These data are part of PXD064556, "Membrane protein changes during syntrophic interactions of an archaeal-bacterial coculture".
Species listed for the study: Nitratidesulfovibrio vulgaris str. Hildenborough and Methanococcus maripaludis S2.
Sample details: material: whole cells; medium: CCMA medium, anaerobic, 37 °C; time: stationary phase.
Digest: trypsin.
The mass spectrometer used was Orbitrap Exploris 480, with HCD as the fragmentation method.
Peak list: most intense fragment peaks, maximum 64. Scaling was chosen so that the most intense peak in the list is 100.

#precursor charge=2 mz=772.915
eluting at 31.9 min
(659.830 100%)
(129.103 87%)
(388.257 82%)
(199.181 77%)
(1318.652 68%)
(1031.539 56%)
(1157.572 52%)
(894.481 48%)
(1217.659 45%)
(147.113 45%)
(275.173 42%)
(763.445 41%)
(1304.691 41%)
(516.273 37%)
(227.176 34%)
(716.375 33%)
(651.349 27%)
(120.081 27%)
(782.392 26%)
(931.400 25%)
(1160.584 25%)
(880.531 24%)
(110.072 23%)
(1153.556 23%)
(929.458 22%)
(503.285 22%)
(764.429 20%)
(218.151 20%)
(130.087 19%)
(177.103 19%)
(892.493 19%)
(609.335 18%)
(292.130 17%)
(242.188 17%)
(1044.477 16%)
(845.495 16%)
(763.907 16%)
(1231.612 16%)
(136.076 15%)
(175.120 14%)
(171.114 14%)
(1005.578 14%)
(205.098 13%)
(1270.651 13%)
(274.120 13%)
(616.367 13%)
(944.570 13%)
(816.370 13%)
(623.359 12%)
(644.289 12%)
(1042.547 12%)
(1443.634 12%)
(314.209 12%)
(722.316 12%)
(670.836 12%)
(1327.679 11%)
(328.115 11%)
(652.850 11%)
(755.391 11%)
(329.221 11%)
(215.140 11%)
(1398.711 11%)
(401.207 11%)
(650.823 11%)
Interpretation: LISAEHMFIDIGAK
Probability: 99%
Other contenders: n/a
Elemental formula: C70H113N17O20S
Monoisotopic mass: 1543.8069 Da
Matched intensity: 69%
Bonds covered: 13 of 13
Protein match: Endoglucanase (MMP1116, Q6LY75)
Fragment matches:
mz,ion
659.830,y12^2+
129.103,y1-H2O
388.257,y4
199.181,a2
1318.652,y12
1031.539,y9
1157.572,b10
894.481,y8
147.113,y1
275.173,y3
763.445,y7
516.273,y9^2+
227.176,b2
716.375,y13^2+
651.349,b6
120.081,imm F
782.392,b7
1160.584,y10
110.072,imm H
929.458,b8
503.285,y5
218.151,y2
130.087,y1-NH3
763.907,precursor-H2O^2+
1231.612,y11
171.114,internal-IG
1270.651,b11
616.367,y6
1042.547,b9
314.209,b3
1327.679,b12
1398.711,b13
401.207,internal-ISAE
650.823,y12-H2O^2+
Likely co-fragmented peptide: LKSPDLGDVAYVLR/2 at m/z 773.44, with y1 175.120, b2 242.188, b3 329.221, y8 892.493, y9 1005.578, y11 1217.659, y12 1304.691